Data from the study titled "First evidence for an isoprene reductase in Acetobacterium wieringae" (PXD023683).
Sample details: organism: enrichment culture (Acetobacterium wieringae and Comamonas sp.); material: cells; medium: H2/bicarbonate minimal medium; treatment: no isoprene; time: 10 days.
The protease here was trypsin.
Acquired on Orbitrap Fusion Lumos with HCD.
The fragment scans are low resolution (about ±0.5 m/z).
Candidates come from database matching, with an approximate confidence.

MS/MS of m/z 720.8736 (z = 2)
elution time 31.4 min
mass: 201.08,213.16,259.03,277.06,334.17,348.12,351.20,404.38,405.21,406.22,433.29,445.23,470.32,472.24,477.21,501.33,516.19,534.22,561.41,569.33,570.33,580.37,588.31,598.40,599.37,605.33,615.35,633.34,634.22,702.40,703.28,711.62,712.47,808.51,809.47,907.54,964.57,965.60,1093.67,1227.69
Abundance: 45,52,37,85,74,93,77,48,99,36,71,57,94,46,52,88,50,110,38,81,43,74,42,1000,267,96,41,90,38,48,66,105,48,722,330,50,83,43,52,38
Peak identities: 404.38 (y4), 501.33 (y5 +P), 598.40 (y6 +P), 808.51 (y8 +PL), 405.21 (y8++), 907.54 (y9 +V), 964.57 (y10 +G), 1093.67 (y11 +E), 201.08 (b2 +AE), 348.12 (b3 +M(+15.99)), 477.21 (b4 +E), 534.22 (b5 +G), 633.34 (b6 +V), 580.37 (y6-H2O), 516.19 (b5-H2O), 615.35 (b6-H2O), 605.33 (a6), 702.40 (a7), 599.37 (y6 M+1), 634.22 (b6 M+1), 809.47 (y8 M+1), 965.60 (y10 M+1)
Putative peptide: AEM(+15.99)EGVPLPPGVTK
P(correct): 0.99
Calculated mass: 1439.7330 Da; Precursor mass error: -0.3 ppm; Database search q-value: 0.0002; Measured neutral mass: 1439.733 Da; Order not shown by the fragments: A1-E2, P7-L8, G11-K14